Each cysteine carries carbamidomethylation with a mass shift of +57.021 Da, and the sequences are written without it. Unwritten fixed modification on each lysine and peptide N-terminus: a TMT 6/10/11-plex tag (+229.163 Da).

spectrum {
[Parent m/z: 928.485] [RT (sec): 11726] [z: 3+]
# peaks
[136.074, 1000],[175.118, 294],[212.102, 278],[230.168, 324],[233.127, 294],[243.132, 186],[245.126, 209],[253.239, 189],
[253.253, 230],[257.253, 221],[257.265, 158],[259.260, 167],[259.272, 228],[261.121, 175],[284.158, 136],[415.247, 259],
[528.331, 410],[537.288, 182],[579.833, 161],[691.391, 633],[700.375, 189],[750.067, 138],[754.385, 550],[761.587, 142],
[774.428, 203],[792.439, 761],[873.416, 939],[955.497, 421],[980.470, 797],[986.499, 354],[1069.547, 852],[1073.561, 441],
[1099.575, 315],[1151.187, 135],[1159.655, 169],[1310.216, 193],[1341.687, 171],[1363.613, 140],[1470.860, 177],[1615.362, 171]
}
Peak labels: {"Y immonium": 136.074, "y7": 873.416, "b7": 1069.547, "b5": 792.439, "b4": 691.391, "b6": 955.497, "b3": 528.331, "y8": 986.499, "intact tag": 230.168, "y9": 1099.575, "y1": 175.118, "int(PY-CO)": 233.127, "int(NP)": 212.102, "b2": 415.247, "b5-H2O": 774.428, "int(IE)": 243.132, "int(PY)": 261.121}
ID: GQLYTYNPYIEIIIPNMENIR - high, 99%
Molecular formula: C125[13C]4H200N29[15N]O36S; Monoisotopic mass: 2782.4567 Da; Explained intensity: 59%; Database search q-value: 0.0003; Order not shown by the fragments: G1-Q2, P8-I12, P15-I20

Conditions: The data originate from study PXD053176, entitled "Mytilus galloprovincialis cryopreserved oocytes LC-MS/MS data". Sample source (organism): Mytilus galloprovincialis. Sample conditions: material: oocytes; multiplexed conditions: seawater control, DMSO 1.5 M, ethylene glycol 1.5 M, each cryoprotectant with flash freezing or monitored slow freezing; fraction: 7. Enzyme used for proteolysis: trypsin. Instrument | LTQ Orbitrap Elite.